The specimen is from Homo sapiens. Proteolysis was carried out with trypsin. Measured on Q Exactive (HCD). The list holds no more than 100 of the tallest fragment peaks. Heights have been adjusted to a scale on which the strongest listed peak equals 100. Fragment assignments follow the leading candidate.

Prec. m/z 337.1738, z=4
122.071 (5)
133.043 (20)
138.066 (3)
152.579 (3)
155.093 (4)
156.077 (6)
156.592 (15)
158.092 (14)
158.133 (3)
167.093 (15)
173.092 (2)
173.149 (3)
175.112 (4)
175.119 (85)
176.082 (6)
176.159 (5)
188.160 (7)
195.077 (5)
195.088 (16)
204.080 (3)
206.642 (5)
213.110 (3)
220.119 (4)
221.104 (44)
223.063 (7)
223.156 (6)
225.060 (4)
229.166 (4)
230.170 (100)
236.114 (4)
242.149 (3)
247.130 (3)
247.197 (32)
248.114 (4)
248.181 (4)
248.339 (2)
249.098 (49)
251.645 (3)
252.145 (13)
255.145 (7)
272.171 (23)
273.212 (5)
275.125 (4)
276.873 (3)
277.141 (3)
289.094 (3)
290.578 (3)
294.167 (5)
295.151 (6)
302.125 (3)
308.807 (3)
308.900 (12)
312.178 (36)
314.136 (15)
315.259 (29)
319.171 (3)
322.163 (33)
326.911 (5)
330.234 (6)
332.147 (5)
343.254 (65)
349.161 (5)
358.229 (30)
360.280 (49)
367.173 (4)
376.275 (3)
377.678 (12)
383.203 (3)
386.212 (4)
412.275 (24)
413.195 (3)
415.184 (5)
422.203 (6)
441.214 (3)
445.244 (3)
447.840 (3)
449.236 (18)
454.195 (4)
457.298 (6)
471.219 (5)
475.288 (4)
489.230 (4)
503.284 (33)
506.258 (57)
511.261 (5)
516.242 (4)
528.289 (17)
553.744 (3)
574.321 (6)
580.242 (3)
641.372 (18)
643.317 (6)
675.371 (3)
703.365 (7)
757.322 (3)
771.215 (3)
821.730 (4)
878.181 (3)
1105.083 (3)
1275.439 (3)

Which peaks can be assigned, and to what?
175.12: y1
312.18: y2
156.59: y2^2
449.24: y3
506.26: y4
643.32: y5
322.16: y5^2
422.20: y7^2
343.25: b1
503.28: b2
574.32: b3
703.37: b4
158.09: y1-17
294.17: y2-18
295.15: y2-17
489.23: y4-17
377.68: y6-18^2
413.20: y7-18^2
315.26: a1
475.29: a2
675.37: a4
332.15: int HGH
133.04: Imm-C(cam)
230.17: tag ion

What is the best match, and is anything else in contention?
[TMT6plex]-LC[Carbamidomethyl]AEHGHHR (99%)

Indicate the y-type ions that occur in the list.
y1, y2, y3, y4, y5 and y7.